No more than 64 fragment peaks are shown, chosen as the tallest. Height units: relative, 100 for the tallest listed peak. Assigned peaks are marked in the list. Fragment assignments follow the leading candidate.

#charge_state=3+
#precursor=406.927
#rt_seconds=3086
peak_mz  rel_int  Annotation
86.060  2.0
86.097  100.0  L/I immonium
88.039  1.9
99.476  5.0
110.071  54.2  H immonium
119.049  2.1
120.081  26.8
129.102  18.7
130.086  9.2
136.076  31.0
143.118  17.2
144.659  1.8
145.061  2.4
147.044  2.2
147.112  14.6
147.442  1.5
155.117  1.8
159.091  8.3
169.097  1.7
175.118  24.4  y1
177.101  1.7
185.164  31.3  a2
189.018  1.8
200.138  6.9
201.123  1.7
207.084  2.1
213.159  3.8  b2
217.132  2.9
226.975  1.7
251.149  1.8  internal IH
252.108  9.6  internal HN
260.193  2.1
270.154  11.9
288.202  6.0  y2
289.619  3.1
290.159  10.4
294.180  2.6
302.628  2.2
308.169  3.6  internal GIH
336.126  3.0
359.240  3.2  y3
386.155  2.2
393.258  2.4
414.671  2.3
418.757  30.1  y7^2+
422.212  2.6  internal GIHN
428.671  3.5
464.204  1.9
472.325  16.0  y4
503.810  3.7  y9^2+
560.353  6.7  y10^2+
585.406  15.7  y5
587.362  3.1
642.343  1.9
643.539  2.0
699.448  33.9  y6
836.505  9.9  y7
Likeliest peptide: VLGIHNILALR - confident
Share of listed intensity explained: 62%
Protein: Methylenetetrahydrofolate reductase (NAD(P)H) (PTTT1_LOCUS25240, A0A8J9SX04)
Taxon: Phaeodactylum tricornutum
Measured neutral mass: 1217.759 Da

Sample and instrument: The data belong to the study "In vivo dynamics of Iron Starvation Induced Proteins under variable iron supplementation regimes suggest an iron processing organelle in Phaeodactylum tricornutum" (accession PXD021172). The specimen is from Phaeodactylum tricornutum. The proteins underwent trypsin digestion. Measured on Q Exactive Plus.